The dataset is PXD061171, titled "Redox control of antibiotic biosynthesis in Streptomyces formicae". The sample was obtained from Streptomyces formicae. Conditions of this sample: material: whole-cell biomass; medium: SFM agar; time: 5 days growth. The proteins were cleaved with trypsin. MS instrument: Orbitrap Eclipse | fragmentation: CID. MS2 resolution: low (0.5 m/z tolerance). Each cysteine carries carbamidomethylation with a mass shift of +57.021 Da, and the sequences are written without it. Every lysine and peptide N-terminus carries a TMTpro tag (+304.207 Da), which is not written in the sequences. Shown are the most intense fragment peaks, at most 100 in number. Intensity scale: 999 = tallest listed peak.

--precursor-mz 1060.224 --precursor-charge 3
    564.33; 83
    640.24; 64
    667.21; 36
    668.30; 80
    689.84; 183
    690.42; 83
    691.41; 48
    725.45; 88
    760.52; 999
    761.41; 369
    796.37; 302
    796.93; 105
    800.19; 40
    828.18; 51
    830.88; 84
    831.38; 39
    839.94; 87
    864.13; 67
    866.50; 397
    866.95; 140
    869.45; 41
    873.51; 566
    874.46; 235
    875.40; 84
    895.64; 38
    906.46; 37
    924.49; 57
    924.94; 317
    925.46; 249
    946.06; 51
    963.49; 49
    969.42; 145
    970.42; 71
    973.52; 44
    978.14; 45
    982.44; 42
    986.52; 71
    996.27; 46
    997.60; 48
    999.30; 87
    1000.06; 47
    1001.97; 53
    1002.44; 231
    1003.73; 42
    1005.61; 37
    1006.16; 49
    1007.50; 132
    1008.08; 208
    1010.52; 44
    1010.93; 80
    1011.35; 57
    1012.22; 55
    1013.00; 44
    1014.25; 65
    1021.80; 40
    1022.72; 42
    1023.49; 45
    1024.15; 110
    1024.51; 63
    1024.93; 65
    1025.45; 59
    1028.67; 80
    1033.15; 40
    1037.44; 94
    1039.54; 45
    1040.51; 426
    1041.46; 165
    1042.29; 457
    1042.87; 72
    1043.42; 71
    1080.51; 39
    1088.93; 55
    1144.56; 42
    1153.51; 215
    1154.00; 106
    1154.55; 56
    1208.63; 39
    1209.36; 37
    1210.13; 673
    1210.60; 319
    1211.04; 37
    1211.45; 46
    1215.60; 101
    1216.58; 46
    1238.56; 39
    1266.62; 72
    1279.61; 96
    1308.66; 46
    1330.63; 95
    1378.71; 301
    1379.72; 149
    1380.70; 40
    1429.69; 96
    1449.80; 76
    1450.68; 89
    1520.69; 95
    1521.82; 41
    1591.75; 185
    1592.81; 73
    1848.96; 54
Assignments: 564.33 [y4], 760.52 [y6], 873.51 [y7], 1002.44 [y8], 1215.60 [y11], 1330.63 [y12], 1429.69 [y13], 1021.80 [y21²⁺], 969.42 [b6], 1040.51 [b7], 1208.63 [b9], 1279.61 [b10], 1378.71 [b11], 689.84 [b11²⁺], 1449.80 [b12], 725.45 [b12²⁺], 1520.69 [b13], 1591.75 [b14], 796.37 [b14²⁺], 839.94 [b15²⁺], 1848.96 [b17], 924.94 [b17²⁺], 1153.51 [b22²⁺], 1210.13 [b23²⁺], 830.88 [b15-H2O²⁺], 866.50 [b16-H2O²⁺], 761.41 [y6+i], 874.46 [y7+i], 970.42 [b6+i], 1041.46 [b7+i], 1216.58 [y11+i], 1379.72 [b11+i], 1521.82 [b13+i], 1592.81 [b14+i]
Top hit: TDAVDYAPAAVAAASAVDGVGELPVEFLR (firm, 99%)
Modified residues: only the fixed ones | Calculated mass: 3177.6518 Da | Intensity explained: 59% | Bond coverage: 17 of 28 | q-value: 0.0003 | Taxon: Streptomyces formicae | Observed mass: 3177.650 Da | Residues whose order the peaks leave open: T1-Y6, G19-G21, P24-V25, E26-R29